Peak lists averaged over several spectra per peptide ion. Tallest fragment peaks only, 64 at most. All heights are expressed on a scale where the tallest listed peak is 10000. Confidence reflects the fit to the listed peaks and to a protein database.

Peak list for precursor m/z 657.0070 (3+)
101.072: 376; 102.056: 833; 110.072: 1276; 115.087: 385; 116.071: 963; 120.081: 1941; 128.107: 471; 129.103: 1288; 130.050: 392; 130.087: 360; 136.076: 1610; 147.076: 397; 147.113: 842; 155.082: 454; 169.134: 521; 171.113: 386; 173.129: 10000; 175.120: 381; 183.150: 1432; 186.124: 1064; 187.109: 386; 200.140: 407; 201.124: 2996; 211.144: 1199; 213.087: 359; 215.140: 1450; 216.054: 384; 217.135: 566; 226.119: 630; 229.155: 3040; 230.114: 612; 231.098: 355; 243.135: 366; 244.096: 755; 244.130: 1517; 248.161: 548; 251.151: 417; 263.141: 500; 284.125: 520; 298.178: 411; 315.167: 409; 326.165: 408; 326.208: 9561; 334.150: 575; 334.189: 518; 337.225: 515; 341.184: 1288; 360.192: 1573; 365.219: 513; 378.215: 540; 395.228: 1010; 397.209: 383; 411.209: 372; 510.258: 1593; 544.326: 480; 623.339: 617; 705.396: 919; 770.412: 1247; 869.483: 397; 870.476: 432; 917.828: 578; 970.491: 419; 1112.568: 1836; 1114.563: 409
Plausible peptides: {"E(pyro)ELFRSIGGEVFIDFTK": "99%"}
Mods: cyclisation to pyroglutamate on E1 | Elemental formula: C92H137N21O27 | Matched intensity: 21% | Bond coverage: 8 of 16 | Order not shown by the fragments: E1-I7, G8-E10
Fragment ions:
101.072: 376 (none); 102.056: 833 (imm(E)); 110.072: 1276 (none); 115.087: 385 (none); 116.071: 963 (y2-NH3^2); 120.081: 1941 (imm(F)); 128.107: 471 (none); 129.103: 1288 (y1-H2O); 130.050: 392 (none); 130.087: 360 (y1-NH3); 136.076: 1610 (none); 147.076: 397 (none); 147.113: 842 (y1); 155.082: 454 (none); 169.134: 521 (none); 171.113: 386 (none); 173.129: 10000 (none); 175.120: 381 (none); 183.150: 1432 (none); 186.124: 1064 (none); 187.109: 386 (none); 200.140: 407 (none); 201.124: 2996 (none); 211.144: 1199 (none); 213.087: 359 (a2); 215.140: 1450 (none); 216.054: 384 (none); 217.135: 566 (none); 226.119: 630 (none); 229.155: 3040 (none); 230.114: 612 (none); 231.098: 355 (none); 243.135: 366 (none); 244.096: 755 (none); 244.130: 1517 (none); 248.161: 548 (y2); 251.151: 417 (none); 263.141: 500 (none); 284.125: 520 (none); 298.178: 411 (none); 315.167: 409 (none); 326.165: 408 (none); 326.208: 9561 (none); 334.150: 575 (none); 334.189: 518 (none); 337.225: 515 (none); 341.184: 1288 (none); 360.192: 1573 (none); 365.219: 513 (none); 378.215: 540 (none); 395.228: 1010 (y3); 397.209: 383 (none); 411.209: 372 (none); 510.258: 1593 (y4); 544.326: 480 (none); 623.339: 617 (y5); 705.396: 919 (none); 770.412: 1247 (y6); 869.483: 397 (y7); 870.476: 432 (y7 isotope); 917.828: 578 (none); 970.491: 419 (none); 1112.568: 1836 (y10); 1114.563: 409 (none)

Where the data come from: This sample is of Escherichia coli origin. MS2 fragmentation method: HCD.